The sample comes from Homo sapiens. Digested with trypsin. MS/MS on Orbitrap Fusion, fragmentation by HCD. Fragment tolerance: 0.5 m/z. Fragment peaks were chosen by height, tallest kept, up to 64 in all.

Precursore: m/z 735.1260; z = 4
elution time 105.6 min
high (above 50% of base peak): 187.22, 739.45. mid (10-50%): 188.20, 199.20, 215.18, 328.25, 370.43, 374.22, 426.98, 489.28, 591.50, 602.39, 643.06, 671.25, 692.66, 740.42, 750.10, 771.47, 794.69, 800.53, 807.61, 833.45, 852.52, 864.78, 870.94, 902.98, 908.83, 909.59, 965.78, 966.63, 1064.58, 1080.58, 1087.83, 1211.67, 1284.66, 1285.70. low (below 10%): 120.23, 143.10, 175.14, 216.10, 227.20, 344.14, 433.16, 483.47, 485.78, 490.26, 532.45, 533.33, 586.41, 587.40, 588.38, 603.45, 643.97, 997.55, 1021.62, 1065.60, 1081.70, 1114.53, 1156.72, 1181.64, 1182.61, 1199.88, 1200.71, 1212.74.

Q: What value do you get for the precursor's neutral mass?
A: 2936.475 Da, found by subtracting 1.00728 from the m/z and multiplying the difference by 4.

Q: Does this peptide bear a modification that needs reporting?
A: The answer is no.

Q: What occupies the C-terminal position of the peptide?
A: Arginine, i.e. R.

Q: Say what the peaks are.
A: imm F at 120.23, y1+ at 175.14, a2+ at 187.22, b2+ at 215.18, b3+ at 328.25, y6++ at 370.43, y3+ at 374.22, y7++ at 426.98, y8++ at 483.47, y4+ at 489.28, y4+ iso1 at 490.26, y10++ at 591.50, y5+ at 602.39, y5+ iso1 at 603.45, y11++ at 643.06, y12++ at 692.66, y6+ at 739.45, y6+ iso1 at 740.42, y13++ at 750.10, y14++ at 807.61, y22+++ at 833.45, y7+ at 852.52, y24+++ at 908.83, y8+ or y17++ at 965.78, b10+ at 1064.58, b10+ iso1 at 1065.60, y9+ at 1080.58, y9+ iso1 at 1081.70, y19++ at 1087.83, y10+ at 1181.64, y10+ iso1 at 1182.61, y21++ at 1199.88, b11+ at 1211.67, b11+ iso1 at 1212.74, y11+ at 1284.66, y11+ iso1 at 1285.70

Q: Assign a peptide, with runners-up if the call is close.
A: TLLIVSHDQGFLDDVCTDIIHLDAQR (99%)

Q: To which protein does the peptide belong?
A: ATP-binding cassette sub-family F member 1 (ABCF1, Q8NE71), residues 500 to 525.